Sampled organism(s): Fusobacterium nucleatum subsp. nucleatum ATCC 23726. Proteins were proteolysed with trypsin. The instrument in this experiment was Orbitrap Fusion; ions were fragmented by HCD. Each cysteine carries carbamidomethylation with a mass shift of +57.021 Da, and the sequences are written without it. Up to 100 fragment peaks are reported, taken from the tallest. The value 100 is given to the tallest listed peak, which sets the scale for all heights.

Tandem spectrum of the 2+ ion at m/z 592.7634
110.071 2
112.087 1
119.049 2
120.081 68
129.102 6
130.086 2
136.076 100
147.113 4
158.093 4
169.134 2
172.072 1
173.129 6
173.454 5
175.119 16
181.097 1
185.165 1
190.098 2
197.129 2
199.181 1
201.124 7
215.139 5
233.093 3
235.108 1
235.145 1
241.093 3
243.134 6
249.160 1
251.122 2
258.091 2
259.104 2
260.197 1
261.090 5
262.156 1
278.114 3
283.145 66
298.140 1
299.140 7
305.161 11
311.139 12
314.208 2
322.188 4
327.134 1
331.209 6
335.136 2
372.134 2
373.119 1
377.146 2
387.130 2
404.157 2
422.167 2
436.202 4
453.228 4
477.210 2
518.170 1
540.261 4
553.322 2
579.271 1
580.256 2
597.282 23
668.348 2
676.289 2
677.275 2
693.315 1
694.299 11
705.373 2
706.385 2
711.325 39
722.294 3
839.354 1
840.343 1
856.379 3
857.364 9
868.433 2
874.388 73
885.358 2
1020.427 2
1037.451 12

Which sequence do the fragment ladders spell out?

Precursor: m/z 592.7634; charge: 2+; neutral mass: 1183.512 Da.

y series, read from the C-terminus, starting from water plus a proton (19.018):
y1 175.119: +156.101 = R
y2 322.188: +147.069 = F
y3 453.228: +131.040 = M
y4 540.261: +87.033 = S
y5 597.282: +57.021 = G
y6 711.325: +114.043 = N
y7 874.388: +163.063 = Y
y8 1037.451: +163.063 = Y
MH+ exceeds the last y ion by 147.07, corresponding to F

FYYNGSMFR is the matched peptide, and its calculated mass is 1183.512 Da.

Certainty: almost certain
Annotated peaks: 112.087 imm. R-NH3 | 120.081 imm. F | 136.076 imm. Y | 158.093 y1-NH3+ | 172.072 int NG | 175.119 y1+ | 241.093 int NGS-H2O | 259.104 int NGS | 278.114 int YN | 283.145 a2+ | 299.140 int YY-CO | 305.161 y2-NH3+ | 311.139 b2+ | 322.188 y2+ | 327.134 int YY | 335.136 int YNG | 422.167 int YNGS | 436.202 y3-NH3+ | 453.228 y3+ | 540.261 y4+ | 579.271 y5-H2O+ | 580.256 y5-NH3+ | 597.282 y5+ | 693.315 y6-H2O+ | 694.299 y6-NH3+ | 711.325 y6+ | 856.379 y7-H2O+ | 857.364 y7-NH3+ | 874.388 y7+ | 1020.427 y8-NH3+ | 1037.451 y8+